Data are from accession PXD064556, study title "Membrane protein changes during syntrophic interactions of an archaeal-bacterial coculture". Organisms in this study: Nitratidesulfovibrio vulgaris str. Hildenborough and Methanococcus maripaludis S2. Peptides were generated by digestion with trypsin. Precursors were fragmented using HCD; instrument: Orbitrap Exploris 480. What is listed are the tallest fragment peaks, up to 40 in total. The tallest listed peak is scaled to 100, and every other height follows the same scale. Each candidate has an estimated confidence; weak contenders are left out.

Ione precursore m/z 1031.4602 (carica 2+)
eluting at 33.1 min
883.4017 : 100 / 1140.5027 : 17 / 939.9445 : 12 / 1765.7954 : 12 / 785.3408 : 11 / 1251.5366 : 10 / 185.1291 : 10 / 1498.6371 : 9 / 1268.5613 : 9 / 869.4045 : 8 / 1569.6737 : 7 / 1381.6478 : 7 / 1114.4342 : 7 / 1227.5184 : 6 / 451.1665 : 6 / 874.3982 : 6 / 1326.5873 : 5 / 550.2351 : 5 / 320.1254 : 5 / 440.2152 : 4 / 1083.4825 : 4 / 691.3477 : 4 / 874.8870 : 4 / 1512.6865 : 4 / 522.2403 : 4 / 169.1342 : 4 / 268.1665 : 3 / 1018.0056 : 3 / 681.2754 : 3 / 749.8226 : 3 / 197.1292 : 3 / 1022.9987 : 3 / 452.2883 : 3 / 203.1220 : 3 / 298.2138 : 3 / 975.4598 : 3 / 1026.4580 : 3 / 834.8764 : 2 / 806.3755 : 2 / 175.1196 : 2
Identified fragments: 691.3477 -> y6 | 806.3755 -> y7 +D | 1026.4580 -> y9 +GY | 1083.4825 -> y10 +G | 1140.5027 -> y11 +G | 1268.5613 -> y12 +Q | 1381.6478 -> y13 +I | 1512.6865 -> y14 +M | 550.2351 -> b5 | 681.2754 -> b6 +M | 1251.5366 -> y12-NH3 | 203.1220 -> a2 | 522.2403 -> a5 | 320.1254 -> internal DGF | 451.1665 -> internal MDGF
Rank 1: VMDGFMIQGGGYDANMVEK
Probability: 0.90
Formula: C88H136N22O29S3
Explained intensity: 27%
Backbone bonds with an ion: 8 of 18
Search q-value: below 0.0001
Species: Nitratidesulfovibrio vulgaris
Precursor neutral mass: 2060.906 Da
Residues whose order the peaks leave open: V1-F5, G11-Y12, A14-K19